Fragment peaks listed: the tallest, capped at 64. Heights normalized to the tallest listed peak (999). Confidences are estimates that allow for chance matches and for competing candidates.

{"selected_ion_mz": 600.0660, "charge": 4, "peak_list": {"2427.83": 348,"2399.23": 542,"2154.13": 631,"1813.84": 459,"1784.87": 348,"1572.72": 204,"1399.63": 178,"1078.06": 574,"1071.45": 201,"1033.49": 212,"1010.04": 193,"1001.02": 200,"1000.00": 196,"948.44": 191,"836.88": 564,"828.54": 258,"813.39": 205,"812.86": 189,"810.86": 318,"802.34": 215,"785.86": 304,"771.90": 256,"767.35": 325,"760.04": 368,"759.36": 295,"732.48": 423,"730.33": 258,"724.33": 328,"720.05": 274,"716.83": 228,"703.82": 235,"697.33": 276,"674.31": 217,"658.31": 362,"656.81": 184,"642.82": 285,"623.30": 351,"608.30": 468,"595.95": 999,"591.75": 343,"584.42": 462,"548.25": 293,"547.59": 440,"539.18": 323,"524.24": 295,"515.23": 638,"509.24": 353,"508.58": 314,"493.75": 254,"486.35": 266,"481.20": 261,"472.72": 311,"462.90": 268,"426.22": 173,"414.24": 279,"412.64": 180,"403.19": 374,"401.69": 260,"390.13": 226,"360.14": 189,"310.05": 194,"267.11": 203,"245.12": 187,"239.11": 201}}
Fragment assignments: 584.42 (y5), 828.54 (y7 +PF), 1078.06 (y17^2), 509.24 (b4), 608.30 (b5 +V), 1813.84 (b14), 1001.02 (y16-NH3^2), 948.44 (b15-NH3^2)
Putative peptide: LEHEVDLC(cam)RKEC(cam)PFVIKPK (confidence 90%)
Precursor error: +0.2 ppm; Intensity explained: 15%; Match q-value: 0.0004; Organism: Mus musculus; Order taken from the database: L1-E2, H3-E4, D6-C12, P13-F14, V15-K19

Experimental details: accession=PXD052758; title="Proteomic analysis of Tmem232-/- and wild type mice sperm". Organism of origin: Mus musculus. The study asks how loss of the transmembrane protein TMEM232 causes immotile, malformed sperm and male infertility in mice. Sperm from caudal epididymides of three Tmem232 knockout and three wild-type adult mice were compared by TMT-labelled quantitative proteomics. Experimental condition: material: sperm from caudal epididymis; time: 8 weeks old; multiplexed genotypes: Tmem232 knockout and wild type. The peptides result from digestion with trypsin. Measurements were performed with timsTOF Pro as the instrument. Fragments with a clear isotope pattern were recalculated as singly charged ions.